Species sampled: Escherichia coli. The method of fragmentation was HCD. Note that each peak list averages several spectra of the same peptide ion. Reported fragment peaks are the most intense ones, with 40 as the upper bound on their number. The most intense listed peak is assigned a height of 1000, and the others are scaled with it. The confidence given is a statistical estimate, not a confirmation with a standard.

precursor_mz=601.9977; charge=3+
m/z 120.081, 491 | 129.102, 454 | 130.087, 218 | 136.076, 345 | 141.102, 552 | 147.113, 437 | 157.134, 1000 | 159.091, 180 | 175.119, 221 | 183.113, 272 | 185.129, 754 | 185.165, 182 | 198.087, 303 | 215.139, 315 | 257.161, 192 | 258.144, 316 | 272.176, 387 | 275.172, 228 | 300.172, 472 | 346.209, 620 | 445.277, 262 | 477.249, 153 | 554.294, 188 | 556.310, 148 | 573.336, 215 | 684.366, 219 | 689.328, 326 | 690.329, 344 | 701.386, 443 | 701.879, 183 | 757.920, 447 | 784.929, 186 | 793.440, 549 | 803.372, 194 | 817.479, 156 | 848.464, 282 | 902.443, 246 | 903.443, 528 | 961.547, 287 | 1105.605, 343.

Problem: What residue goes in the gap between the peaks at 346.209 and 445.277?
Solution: The residue matching the gap of 99.068 is valine (V), residue mass 99.068.

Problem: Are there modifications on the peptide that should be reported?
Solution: Yes, it bears carbamidomethylation on M6.

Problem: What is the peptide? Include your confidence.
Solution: IAIVNM[+57.0215]GSLFQQVAQK (0.98)

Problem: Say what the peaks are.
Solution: 120.08: imm. F; 129.10: y1-18; 130.09: y1-17; 147.11: y1; 157.13: a2; 185.13: b2; 257.16: y2-18; 258.14: y2-17; 275.17: y2; 346.21: y3; 445.28: y4; 556.31: y5-17; 573.34: y5; 684.37: y6-17; 848.46: y7; 961.55: y8; 1105.61: y10

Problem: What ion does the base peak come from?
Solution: The identity of the m/z 157.134 peak is a2: the first 2 residues (IA), charge 1+, minus CO.

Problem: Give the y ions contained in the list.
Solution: y1, y2, y3, y4, y5, y7, y8 and y10.

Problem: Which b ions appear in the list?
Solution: b2.

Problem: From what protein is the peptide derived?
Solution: Chaperone protein Skp (skp, P0AEU7), residues 24 to 39.